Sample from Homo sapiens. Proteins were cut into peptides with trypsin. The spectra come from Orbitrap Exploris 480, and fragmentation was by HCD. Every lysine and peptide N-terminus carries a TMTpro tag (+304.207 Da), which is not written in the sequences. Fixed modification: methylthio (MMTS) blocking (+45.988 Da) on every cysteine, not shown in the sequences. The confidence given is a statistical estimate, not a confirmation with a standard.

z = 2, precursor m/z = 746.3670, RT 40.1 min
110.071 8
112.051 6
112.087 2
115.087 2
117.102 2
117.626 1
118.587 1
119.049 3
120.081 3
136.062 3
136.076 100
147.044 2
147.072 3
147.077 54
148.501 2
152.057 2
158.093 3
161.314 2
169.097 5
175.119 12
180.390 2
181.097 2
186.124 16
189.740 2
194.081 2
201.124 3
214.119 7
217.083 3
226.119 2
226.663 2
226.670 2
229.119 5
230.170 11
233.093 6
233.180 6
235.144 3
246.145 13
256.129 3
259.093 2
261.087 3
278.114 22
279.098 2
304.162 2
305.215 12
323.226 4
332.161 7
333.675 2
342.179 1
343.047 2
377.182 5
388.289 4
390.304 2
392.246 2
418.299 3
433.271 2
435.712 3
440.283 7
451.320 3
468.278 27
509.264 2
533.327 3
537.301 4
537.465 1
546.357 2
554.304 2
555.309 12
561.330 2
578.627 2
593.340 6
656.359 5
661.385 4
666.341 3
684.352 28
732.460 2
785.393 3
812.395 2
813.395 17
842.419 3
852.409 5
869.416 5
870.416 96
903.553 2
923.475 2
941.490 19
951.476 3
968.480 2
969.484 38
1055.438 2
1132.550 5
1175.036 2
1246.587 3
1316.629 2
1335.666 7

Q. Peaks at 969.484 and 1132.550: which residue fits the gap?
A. Gap 163.066: tyrosine (Y), residue mass 163.063.

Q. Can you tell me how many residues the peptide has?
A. The peptide is 10 residues long.

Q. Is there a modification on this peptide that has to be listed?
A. None.

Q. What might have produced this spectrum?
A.
1. YSEEGVYNVQ 99%

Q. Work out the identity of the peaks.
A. 136.076 = imm Y; 870.416 = b5; 147.077 = y1; 969.484 = b6; 684.352 = b3; 468.278 = b1; 278.114 = int(YN); 941.490 = a6; 813.395 = b4; 186.124 = int(NV-CO); 246.145 = y2; 555.309 = b2; 305.215 = tag ion; 440.283 = a1; 214.119 = int(NV); 229.119 = y2-NH3; 852.409 = b5-H2O; 1132.550 = b7; 377.182 = int(VYN); 656.359 = a3; 537.301 = b2-H2O; 1246.587 = b8; 842.419 = a5; 217.083 = int(SE); 951.476 = b6-H2O; 666.341 = b3-H2O; 259.093 = int(EE); 342.179 = y3-H2O

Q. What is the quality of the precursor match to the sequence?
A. The mass error is -1.3 ppm, as the calculated m/z is 746.3680.

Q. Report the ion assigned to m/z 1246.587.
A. The ion b8 gives the peak at m/z 1246.587; it corresponds to the first 8 residues (YSEEGVYN), charge 1+.

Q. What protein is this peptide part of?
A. Palmitoyl-protein thioesterase ABHD10, mitochondrial (ABHD10, Q9NUJ1), residues 209 to 218.